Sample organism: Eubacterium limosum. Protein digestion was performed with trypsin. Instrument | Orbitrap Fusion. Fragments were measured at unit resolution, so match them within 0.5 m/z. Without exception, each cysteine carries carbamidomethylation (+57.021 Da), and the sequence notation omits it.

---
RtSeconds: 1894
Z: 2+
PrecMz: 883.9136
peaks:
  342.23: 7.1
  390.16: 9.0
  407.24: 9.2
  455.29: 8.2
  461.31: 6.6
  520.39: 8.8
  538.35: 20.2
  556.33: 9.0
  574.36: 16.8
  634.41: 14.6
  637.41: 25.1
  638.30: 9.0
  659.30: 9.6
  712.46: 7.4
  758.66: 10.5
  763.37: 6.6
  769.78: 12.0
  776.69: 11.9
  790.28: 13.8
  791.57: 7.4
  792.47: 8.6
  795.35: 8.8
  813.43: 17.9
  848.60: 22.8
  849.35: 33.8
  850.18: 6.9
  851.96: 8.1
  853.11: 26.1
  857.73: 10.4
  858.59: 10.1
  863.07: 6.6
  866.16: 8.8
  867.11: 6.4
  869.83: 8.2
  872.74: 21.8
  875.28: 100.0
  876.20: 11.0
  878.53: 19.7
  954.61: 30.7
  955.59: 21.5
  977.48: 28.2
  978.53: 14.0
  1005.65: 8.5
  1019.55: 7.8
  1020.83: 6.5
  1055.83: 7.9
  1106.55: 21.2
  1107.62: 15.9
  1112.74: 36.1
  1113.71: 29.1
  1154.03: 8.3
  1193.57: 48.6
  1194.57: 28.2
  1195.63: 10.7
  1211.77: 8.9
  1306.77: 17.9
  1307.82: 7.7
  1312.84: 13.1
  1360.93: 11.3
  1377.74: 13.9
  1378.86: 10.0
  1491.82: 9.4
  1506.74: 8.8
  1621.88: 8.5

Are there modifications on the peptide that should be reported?
Yes, the peptide bears oxidation on M1.

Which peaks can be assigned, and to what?
mz,ion
390.16,b3
407.24,y3
461.31,b4
520.39,y4
556.33,b5-H2O
574.36,b5
634.41,y5
763.37,y6
790.28,b7
875.28,parent-H2O^2+
878.53,y7
977.48,y8
978.53,y8 13C
1106.55,y9
1107.62,y9 13C
1193.57,y10
1194.57,y10 13C
1306.77,y11
1307.82,y11 13C
1377.74,y12
1378.86,y12 13C
1491.82,b13
1506.74,y13

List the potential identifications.
- M(+15.99)LEALSEVDENLMEK	0.99

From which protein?
Elongation factor G (fusA_2, A0A6N2Z4C4), residues 214 to 228; the same sequence is also encoded elsewhere (other genes: 1).

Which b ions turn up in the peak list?
b3, b4, b5, b7 and b13.

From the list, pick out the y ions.
y3, y4, y5, y6, y7, y8, y9, y10, y11, y12 and y13.

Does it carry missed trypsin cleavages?
No.